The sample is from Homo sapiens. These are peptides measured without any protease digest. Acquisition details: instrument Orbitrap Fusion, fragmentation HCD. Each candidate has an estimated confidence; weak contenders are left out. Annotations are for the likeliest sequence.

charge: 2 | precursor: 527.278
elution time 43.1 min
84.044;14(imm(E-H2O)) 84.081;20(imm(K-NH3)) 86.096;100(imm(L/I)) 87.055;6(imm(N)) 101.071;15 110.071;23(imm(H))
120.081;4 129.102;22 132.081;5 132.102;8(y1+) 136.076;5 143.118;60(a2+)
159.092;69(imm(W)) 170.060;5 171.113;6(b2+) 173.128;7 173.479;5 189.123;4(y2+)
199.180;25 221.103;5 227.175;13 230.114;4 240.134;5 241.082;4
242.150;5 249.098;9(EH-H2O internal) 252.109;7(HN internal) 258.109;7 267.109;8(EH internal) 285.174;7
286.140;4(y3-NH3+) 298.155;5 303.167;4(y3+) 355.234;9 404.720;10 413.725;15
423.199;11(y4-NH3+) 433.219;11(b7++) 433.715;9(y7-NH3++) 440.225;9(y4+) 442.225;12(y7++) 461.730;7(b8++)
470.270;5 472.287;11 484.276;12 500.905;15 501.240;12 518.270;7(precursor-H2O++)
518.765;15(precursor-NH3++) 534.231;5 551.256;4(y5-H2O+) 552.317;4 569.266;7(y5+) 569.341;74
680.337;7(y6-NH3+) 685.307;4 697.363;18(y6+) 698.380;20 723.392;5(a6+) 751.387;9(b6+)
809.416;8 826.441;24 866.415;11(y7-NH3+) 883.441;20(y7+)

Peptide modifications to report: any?
No reportable modification.

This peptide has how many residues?
Number of residues: 9.

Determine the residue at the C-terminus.
Leucine or isoleucine (L/I).

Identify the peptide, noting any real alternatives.
GLWKEHNGL (99%)
Likely interfering peptide: LLQEPPRTV, 2+, precursor 526.81. Ions: b2+ 227.175, b3+ 355.234, y4+ 472.287, b4+ 484.276, y5+ 569.341, y6+ 698.380, y7+ 826.441